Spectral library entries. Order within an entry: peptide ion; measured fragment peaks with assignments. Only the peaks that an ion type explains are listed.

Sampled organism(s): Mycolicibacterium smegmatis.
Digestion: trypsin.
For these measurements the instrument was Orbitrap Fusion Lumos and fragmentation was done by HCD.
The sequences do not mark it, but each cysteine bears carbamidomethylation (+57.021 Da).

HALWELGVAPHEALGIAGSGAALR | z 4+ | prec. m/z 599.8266
1) 209.102;15.27 "b2"
2) 278.662;14.95 "y6-H2O++"
3) 307.173;15.31 "y7-H2O++"
4) 342.693;9.03 "y8-H2O++"
5) 359.238;17.22 "y3"
6) 430.276;14.61 "y4"
7) 487.297;50.88 "y5"
8) 574.327;20.63 "y6"
9) 631.349;64.94 "y7"
10) 637.308;13.42 "b5"
11) 670.838;31.52 "b12++"
12) 684.376;13.96 "y8-H2O"
13) 702.385;26.39 "y8"
14) 706.358;20.52 "b13++"
15) 791.408;100.00 "b15++"
16) 847.950;20.83 "b16++"
17) 906.471;6.33 "b8"
18) 955.492;9.85 "b19++"
19) 977.516;12.21 "b9"
Estimated probability: 0.99

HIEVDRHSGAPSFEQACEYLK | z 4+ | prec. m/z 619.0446
1) 223.154;19.97 "a2"
2) 251.149;26.64 "b2"
3) 260.196;13.26 "y2"
4) 277.117;8.73 "FE internal"
5) 290.079;9.42 "CE internal"
6) 380.191;6.90 "b3"
7) 392.188;8.43 "y6++"
8) 423.258;10.60 "y3"
9) 447.211;13.89 "y7-H2O++"
10) 453.142;11.16 "CEY internal"
11) 516.251;8.93 "b9++"
12) 521.581;11.08 "b14+++"
13) 551.771;83.15 "b10++"
14) 634.807;100.00 "b12-H2O++"
15) 643.812;71.09 "b12++"
16) 708.342;36.60 "b13-H2O++"
17) 712.330;50.54 "y5"
18) 717.346;50.88 "b13++"
19) 781.867;48.85 "b14++"
20) 783.367;73.10 "y6"
21) 845.897;12.04 "b15++"
22) 881.416;8.26 "b16++"
23) 881.915;10.39 "b16++ iso1"
24) 894.400;30.47 "y7-NH3"
25) 911.424;35.99 "y7"
26) 1022.457;10.05 "y8-H2O"
27) 1025.948;8.93 "b18++"
28) 1040.467;9.70 "y8"
29) 1102.533;16.17 "b10"
Estimated probability: 0.99

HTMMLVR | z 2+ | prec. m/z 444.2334
1) 110.071;100.00 "H immonium"
2) 175.118;20.53 "y1"
3) 211.118;5.87 "a2"
4) 239.113;19.78 "b2"
5) 257.160;4.39 "y2-NH3"
6) 387.270;3.17 "y3"
7) 435.226;52.54 "precursor-H2O++"
8) 518.310;8.90 "y4"
9) 614.276;1.53 "b5"
10) 649.349;37.92 "y5"
11) 695.332;1.71 "b6-H2O"
12) 750.396;38.75 "y6"
Estimated probability: 0.99